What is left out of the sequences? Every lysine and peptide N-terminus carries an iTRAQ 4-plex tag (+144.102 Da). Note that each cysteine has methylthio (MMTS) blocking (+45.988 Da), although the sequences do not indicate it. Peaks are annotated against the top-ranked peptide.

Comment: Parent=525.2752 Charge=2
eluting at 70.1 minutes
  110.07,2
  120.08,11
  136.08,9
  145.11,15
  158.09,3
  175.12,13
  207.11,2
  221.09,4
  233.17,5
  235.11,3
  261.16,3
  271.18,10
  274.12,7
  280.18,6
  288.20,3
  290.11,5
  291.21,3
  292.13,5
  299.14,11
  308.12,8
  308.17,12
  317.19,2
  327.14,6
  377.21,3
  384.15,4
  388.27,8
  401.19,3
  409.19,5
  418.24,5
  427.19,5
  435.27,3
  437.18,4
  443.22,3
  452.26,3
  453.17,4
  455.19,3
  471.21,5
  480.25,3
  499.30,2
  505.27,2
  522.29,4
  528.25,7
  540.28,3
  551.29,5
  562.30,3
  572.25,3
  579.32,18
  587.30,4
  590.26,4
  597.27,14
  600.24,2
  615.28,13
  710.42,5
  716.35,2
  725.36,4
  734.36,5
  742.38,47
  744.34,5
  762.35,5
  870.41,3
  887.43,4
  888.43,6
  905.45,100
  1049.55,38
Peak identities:
- 120.08: imm F
- 136.08: imm Y
- 158.09: y1-NH3
- 175.12: y1
- 271.18: y2-NH3
- 280.18: a1
- 288.20: y2
- 290.11: internal YGS-H2O
- 308.12: internal YGS
- 308.17: b1
- 418.24: y3-NH3
- 435.27: y3
- 455.19: internal YGSF
- 505.27: y4-NH3
- 522.29: y4
- 528.25: b3
- 562.30: y5-NH3
- 579.32: y5
- 597.27: b4-H2O
- 615.28: b4
- 725.36: y6-NH3
- 734.36: a5
- 742.38: y6
- 744.34: b5-H2O
- 762.35: b5
- 1049.55: prec
Ranked matches:
- YYGSFIR | confident, 99%
Mods: only the fixed ones
Formula: C48[13C]3H72N11[15N]O12
Monoisotopic mass: 1048.5464 Da
Precursor error: -10.0 ppm
Intensity explained: 50%
Protein's organism: Acidithiobacillus ferrooxidans
Measured neutral mass: 1048.536 Da
Order taken from the database: none

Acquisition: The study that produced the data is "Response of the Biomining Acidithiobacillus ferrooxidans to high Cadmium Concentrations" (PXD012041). The sample under study is from Acidithiobacillus ferrooxidans ATCC 53993. Sample conditions: strain: ATCC 53993; material: cells; itraq mix: control (114), adapted to 100 mM CdSO4 (115), 60 min shock in 75 mM CdSO4 (116). The digestion used trypsin. Acquisition was done on TripleTOF 5600.